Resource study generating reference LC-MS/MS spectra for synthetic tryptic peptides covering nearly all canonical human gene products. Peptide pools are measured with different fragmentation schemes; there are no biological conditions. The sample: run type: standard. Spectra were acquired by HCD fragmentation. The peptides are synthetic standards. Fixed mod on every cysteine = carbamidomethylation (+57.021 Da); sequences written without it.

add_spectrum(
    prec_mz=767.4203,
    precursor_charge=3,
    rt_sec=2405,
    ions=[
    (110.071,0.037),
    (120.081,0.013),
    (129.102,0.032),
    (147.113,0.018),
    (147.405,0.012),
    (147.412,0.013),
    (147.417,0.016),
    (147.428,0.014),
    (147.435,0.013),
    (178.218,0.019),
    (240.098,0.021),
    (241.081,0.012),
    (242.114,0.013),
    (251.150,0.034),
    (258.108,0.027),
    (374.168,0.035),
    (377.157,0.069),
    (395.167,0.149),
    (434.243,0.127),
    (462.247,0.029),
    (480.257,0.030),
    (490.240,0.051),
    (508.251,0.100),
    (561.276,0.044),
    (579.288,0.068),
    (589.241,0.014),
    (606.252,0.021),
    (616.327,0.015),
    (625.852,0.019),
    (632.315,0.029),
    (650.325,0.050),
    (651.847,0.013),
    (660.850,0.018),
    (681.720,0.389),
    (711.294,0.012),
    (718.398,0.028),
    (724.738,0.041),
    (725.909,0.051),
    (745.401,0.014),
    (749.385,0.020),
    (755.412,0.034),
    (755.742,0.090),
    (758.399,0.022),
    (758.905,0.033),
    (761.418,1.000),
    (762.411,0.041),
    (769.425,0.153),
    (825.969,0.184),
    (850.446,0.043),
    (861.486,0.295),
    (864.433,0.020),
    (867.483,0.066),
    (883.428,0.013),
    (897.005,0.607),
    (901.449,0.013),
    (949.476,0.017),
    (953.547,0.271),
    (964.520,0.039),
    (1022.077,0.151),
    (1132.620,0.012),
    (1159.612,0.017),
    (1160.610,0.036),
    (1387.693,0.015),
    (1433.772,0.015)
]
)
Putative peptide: EQHLAALSSLQAALPPSPRASR 90%
Mods: none
Elemental formula: C99H166N32O31
Observed mass: 2299.239 Da
Assigned peaks:
ion	m/z
immonium H	110.071
b2-H2O	240.098
b2-NH3	241.081
HL internal	251.150
b2	258.108
b3-H2O	377.157
b3	395.167
y8++	434.243
a4	480.257
b4-H2O	490.240
b4	508.251
b5-H2O	561.276
b5	579.288
b12-H2O++	616.327
y12++	625.852
b6-H2O	632.315
b6	650.325
b13-H2O++	651.847
b13++	660.850
y20+++	681.720
y14++	725.909
b7-H2O	745.401
precursor-H2O+++	761.418
y15++	769.425
y16++	825.969
b8	850.446
y17++	861.486
y8	867.483
y18++	897.005
y19++	953.547
y20++	1022.077
b11-H2O	1160.610
b14	1433.772